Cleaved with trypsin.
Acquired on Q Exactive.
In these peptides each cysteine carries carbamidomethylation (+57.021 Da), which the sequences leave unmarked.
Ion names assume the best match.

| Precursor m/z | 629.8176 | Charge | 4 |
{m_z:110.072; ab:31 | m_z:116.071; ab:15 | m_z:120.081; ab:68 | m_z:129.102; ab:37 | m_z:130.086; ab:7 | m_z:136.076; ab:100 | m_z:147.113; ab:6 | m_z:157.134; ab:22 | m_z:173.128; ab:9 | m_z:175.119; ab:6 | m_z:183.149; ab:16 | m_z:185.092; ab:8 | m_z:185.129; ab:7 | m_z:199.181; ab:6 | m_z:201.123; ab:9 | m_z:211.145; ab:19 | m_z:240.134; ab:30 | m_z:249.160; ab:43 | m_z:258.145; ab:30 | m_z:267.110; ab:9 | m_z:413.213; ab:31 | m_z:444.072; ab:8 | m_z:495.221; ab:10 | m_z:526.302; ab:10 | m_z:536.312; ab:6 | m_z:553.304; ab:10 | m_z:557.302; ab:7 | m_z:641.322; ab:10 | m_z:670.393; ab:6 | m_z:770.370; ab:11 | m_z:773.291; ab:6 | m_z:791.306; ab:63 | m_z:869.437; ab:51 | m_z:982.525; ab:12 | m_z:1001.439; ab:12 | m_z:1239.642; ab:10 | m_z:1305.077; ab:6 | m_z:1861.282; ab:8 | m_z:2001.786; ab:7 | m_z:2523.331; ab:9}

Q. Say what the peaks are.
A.
m/z 110.072: imm(H)
m/z 129.102: y1-H2O
m/z 130.086: y1-NH3
m/z 136.076: imm(Y)
m/z 147.113: y1
m/z 173.128: int SL-CO
m/z 183.149: int PL-CO
m/z 201.123: int SL
m/z 211.145: int PL
m/z 240.134: b2-H2O
m/z 258.145: b2
m/z 267.110: int HE
m/z 413.213: y3
m/z 495.221: int EDIH
m/z 526.302: y4
m/z 641.322: y5
m/z 770.370: y6
m/z 773.291: b7-H2O
m/z 791.306: b7
m/z 869.437: y7
m/z 982.525: y8
m/z 1001.439: b9
m/z 1239.642: y11

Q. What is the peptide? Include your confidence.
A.
  KEDDTSDPLYIGSLIVEDIHEK (very strong, 99%)

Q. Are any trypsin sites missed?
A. 1 skipped, after K1.